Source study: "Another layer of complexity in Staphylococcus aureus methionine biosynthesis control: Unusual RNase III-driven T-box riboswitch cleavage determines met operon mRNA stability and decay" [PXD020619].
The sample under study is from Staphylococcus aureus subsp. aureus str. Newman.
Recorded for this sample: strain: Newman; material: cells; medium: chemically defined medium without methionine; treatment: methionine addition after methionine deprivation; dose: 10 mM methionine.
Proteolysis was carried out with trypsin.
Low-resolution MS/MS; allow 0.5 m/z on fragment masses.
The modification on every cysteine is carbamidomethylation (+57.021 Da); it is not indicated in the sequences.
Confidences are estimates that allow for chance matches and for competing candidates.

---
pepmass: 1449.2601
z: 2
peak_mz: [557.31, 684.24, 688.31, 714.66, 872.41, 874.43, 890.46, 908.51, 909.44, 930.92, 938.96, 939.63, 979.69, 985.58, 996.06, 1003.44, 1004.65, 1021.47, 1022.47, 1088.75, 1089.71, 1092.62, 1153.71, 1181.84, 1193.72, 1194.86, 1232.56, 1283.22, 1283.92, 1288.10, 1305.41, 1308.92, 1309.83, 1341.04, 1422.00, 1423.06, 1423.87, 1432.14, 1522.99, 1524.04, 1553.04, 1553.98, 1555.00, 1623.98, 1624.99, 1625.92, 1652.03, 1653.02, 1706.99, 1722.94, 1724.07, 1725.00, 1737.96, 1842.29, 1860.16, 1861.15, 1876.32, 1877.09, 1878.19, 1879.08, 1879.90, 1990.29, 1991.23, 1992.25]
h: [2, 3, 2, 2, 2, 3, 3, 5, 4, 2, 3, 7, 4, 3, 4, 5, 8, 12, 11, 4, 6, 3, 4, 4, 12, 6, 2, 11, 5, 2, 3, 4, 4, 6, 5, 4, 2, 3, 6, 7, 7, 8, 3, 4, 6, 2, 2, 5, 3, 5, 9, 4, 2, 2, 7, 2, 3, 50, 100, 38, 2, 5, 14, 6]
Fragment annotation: {"y6": 714.66, "b8-H2O": 890.46, "b8": 908.51, "b8 13C": 909.44, "y8": 979.69, "b9-H2O": 1003.44, "b9": 1021.47, "y18++": 1088.75, "y20++": 1181.84, "y10": 1193.72, "y10 13C": 1194.86, "y11": 1308.92, "y11 13C": 1309.83, "y12": 1422.00, "y12 13C": 1423.06, "y13": 1522.99, "y14": 1652.03, "y16-NH3": 1860.16, "y16-NH3 13C": 1861.15, "y16": 1877.09, "y17": 1990.29}
Candidate: AFDTTGEWLPQETLDTIK[+8.0142]EYLIAVK[+8.0142]
How sure: firm
Share of listed intensity explained: 31%
Organism: Staphylococcus aureus
Neutral mass: 2896.506 Da
Order not shown by the fragments: A1-T5, G6-E7, P10-Q11, T16-I17, K18-E19, Y20-K25